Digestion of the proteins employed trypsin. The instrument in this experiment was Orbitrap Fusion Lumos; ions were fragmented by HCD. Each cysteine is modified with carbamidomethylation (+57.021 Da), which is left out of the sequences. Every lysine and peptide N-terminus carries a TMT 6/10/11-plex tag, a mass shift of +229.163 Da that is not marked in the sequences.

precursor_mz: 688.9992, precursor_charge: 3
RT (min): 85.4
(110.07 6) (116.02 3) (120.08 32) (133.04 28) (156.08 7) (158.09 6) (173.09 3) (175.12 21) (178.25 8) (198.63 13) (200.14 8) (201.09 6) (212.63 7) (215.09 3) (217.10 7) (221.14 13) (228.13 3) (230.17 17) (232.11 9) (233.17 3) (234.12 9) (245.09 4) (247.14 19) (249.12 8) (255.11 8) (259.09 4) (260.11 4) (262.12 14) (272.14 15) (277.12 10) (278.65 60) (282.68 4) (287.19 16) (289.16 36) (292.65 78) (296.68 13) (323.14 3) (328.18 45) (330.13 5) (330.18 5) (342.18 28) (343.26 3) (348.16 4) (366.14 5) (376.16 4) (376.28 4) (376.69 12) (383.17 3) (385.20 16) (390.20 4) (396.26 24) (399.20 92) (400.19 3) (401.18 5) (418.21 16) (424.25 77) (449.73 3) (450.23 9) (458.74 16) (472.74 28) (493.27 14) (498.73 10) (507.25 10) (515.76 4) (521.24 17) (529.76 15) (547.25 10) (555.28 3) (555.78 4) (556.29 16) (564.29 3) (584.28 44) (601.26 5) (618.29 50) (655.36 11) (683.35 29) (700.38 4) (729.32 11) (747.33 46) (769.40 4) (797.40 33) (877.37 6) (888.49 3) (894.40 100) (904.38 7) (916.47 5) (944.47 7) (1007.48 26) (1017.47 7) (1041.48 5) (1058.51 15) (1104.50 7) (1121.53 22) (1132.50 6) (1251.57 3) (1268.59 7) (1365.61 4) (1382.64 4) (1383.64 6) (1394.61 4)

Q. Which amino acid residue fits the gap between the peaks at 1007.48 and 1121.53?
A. Here the gap is 114.05, a match for asparagine (N) with its residue mass of 114.04.

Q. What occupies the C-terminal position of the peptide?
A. R (arginine).

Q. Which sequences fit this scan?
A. GHCVNFNIFEAEENR
Probability: 0.99

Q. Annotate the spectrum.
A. imm. H at 110.07; imm. F at 120.08; imm. C(cam) at 133.04; y1-NH3 at 158.09; internal EA-CO at 173.09; y1 at 175.12; internal NI-CO at 200.14; internal EA at 201.09; b2++ at 212.63; internal NI at 228.13; cleaved tag at 230.17; internal CV-CO at 232.11; internal NF-CO at 234.12; internal FE-CO at 249.12; internal EE at 259.09; internal CV at 260.11; internal NF at 262.12; y2-NH3 at 272.14; internal FE at 277.12; b1 at 287.19; y2 at 289.16; b3++ at 292.65; internal EAE at 330.13; b4++ at 342.18; internal FEA at 348.16; internal NFN at 376.16; b5-H2O++ at 390.20; a2 at 396.26; b5++ at 399.20; y3-H2O at 400.19; y3-NH3 at 401.18; y3 at 418.21; b2 at 424.25; b6++ at 472.74; b7-NH3++ at 521.24; b7++ at 529.76; y4 at 547.25; a3 at 556.29; b3 at 584.28; y5-NH3 at 601.26; y5 at 618.29; a4 at 655.36; b4 at 683.35; y6-H2O at 729.32; y6 at 747.33; a5 at 769.40; b5 at 797.40; y7-NH3 at 877.37; y7 at 894.40; a6 at 916.47; b6 at 944.47; y8 at 1007.48; b7-NH3 at 1041.48; b7 at 1058.51; y9-NH3 at 1104.50; y9 at 1121.53; y10-NH3 at 1251.57; y10 at 1268.59; y11-NH3 at 1365.61; y11 at 1382.64; y11 isotope at 1383.64

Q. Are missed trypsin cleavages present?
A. No.